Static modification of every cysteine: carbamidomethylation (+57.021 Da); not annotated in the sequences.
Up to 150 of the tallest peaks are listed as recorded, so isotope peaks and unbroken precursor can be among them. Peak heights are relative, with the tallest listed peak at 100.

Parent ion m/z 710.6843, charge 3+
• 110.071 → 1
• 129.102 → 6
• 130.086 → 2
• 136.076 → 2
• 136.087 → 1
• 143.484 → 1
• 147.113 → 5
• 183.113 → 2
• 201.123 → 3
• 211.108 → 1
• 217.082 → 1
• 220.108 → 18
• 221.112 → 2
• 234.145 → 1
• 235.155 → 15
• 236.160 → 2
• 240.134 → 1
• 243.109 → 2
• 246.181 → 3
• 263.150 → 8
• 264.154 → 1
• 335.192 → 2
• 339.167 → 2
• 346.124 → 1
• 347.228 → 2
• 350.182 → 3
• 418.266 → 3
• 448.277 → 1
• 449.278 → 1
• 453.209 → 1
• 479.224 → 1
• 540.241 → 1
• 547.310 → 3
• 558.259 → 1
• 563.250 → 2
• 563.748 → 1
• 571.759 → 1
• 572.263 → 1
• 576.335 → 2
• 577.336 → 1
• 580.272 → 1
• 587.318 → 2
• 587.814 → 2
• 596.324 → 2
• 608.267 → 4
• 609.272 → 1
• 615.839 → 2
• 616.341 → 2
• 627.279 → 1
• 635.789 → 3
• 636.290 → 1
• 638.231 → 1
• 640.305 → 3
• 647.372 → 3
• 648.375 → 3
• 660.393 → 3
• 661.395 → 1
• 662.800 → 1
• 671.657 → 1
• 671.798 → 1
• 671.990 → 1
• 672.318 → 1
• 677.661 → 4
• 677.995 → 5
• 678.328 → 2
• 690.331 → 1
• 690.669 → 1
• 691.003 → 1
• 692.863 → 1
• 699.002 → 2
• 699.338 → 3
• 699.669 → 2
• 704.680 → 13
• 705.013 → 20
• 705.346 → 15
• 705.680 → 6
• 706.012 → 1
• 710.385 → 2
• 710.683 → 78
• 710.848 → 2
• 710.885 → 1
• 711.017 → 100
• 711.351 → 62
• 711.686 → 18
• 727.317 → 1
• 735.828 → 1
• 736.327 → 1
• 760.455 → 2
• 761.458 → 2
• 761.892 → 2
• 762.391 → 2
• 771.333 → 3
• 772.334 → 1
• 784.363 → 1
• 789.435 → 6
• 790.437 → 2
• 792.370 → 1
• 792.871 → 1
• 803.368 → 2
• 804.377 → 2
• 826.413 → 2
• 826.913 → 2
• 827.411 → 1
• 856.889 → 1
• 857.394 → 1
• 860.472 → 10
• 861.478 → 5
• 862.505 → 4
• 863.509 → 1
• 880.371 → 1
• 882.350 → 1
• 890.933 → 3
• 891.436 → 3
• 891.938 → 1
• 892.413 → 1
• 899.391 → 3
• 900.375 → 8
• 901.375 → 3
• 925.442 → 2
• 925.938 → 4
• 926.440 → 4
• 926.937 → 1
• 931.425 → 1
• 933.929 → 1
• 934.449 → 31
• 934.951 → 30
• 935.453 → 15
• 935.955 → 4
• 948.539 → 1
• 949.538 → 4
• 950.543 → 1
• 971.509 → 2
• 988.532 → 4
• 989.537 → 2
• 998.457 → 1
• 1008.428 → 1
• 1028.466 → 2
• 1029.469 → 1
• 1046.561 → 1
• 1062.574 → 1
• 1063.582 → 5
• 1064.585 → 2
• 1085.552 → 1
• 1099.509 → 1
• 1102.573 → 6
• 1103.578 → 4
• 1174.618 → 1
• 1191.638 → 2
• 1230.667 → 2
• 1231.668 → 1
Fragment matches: 147.113 [y1 +K], 246.181 [y2 +V], 347.228 [y3 +T], 418.266 [y4 +A], 547.310 [y5 +E], 660.393 [y6 +I], 789.435 [y7 +E], 860.472 [y8 +A], 988.532 [y9 +Q], 1102.573 [y10 +N], 1230.667 [y11 +K], 615.839 [y11^2], 761.892 [y13^2 +YE], 826.413 [y14^2 +E], 890.933 [y15^2 +E], 934.449 [y16^2 +S], 263.150 [b2 +[Delta:H(2)C(2)]-VH], 350.182 [b3 +S], 479.224 [b4 +E], 608.267 [b5 +E], 771.333 [b6 +Y], 900.375 [b7 +E], 1028.466 [b8 +K], 571.759 [b9^2 +N], 635.789 [b10^2 +Q], 735.828 [b12^2 +AE], 792.370 [b13^2 +I], 856.889 [b14^2 +E], 892.413 [b15^2 +A], 129.102 [y1-H2O], 130.086 [y1-NH3], 201.123 [y4-NH3^2], 971.509 [y9-NH3], 1085.552 [y10-NH3], 925.442 [y16-H2O^2], 925.938 [y16-NH3^2], 563.250 [b9-NH3^2], 627.279 [b10-NH3^2], 662.800 [b11-NH3^2], 727.317 [b12-NH3^2], 933.929 [b16-H2O^2], 235.155 [a2], 580.272 [a5], 704.680 [precursor-H2O^3], 705.013 [precursor-NH3^3], 710.683 [precursor^3], 217.082 [SE internal], 243.109 [NQ internal], 346.124 [SEE internal], 110.071 [imm H], 136.076 [imm Y], 236.160 [a2 13C], 264.154 [b2 13C], 563.748 [b9-NH3^2 13C], 572.263 [b9^2 13C], 609.272 [b5 13C], 616.341 [y11^2 13C], 636.290 [b10^2 13C], 661.395 [y6 13C], 705.346 [precursor-NH3^3 13C], 705.680 [precursor-NH3^3 13C2], 706.012 [precursor-NH3^3 13C3], 711.017 [precursor^3 13C], 711.351 [precursor^3 13C2], 711.686 [precursor^3 13C3], 736.327 [b12^2 13C], 762.391 [y13^2 13C], 772.334 [b6 13C], 790.437 [y7 13C], 792.871 [b13^2 13C], 826.913 [y14^2 13C], 827.411 [y14^2 13C2], 857.394 [b14^2 13C], 861.478 [y8 13C], 891.436 [y15^2 13C], 891.938 [y15^2 13C2], 901.375 [b7 13C], 926.440 [y16-NH3^2 13C], 926.937 [y16-NH3^2 13C2], 934.951 [y16^2 13C], 935.453 [y16^2 13C2], 935.955 [y16^2 13C3], 989.537 [y9 13C], 1029.469 [b8 13C], 1103.578 [y10 13C], 1231.668 [y11 13C]
Suggested sequence: [Delta:H(2)C(2)]-VHSEEYEKNQAEIEATVK, likely
Observed mass: 2129.031 Da

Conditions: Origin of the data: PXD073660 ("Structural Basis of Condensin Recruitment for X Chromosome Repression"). Sampled organism(s): Caenorhabditis elegans. Sample conditions: treatment: BS3 cross-linking; dose: 0.5 mM BS3; extract: in-gel trypsin digest of cross-linked bands. Enzymatic digestion was performed using trypsin. MS instrument: Orbitrap Ascend.